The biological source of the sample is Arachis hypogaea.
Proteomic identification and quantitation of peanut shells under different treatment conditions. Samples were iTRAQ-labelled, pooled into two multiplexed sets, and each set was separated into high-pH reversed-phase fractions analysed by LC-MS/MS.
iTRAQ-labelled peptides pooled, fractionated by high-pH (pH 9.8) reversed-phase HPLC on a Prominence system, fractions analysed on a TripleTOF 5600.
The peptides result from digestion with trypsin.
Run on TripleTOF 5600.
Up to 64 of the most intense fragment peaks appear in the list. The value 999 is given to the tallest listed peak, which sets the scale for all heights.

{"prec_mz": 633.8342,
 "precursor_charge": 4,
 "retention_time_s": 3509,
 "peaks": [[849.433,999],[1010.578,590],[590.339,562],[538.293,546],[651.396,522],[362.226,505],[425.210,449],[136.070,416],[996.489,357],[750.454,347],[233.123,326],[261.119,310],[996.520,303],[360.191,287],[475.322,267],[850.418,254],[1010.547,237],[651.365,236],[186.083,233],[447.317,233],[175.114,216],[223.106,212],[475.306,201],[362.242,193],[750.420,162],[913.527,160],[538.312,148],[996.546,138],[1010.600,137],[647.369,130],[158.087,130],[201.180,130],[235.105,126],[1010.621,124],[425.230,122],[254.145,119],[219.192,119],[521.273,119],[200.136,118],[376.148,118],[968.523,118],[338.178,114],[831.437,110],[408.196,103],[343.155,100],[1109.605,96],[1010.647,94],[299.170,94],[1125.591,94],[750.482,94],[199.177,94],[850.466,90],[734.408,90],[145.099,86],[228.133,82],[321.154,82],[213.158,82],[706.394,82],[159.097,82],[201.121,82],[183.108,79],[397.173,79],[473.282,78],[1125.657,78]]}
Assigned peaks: 299.170: internal LAN; 321.154: y(2)-17; 338.178: y(2); 360.191: internal PYV; 425.210: y(3); 447.317: a(2); 475.322: b(2); 521.273: y(4)-17; 538.293: y(4); 590.339: b(3); 647.369: b(4); 734.408: b(5); 750.454: y(6); 849.433: b(6); 913.527: y(7); 996.489: b(7); 1010.578: y(8); 1125.591: y(9)
Putative peptide: (itraq8)-GLDGSDFLANIDPYVILSYR
Assignment confidence: very high, 99%
Elemental formula: C109[13C]7H178N27[15N]O35; Calculated mass: 2531.3215 Da; Precursor error: -5.4 ppm; Order not shown by the fragments: G1-L2, L8-I11, V15-I16, Y19-R20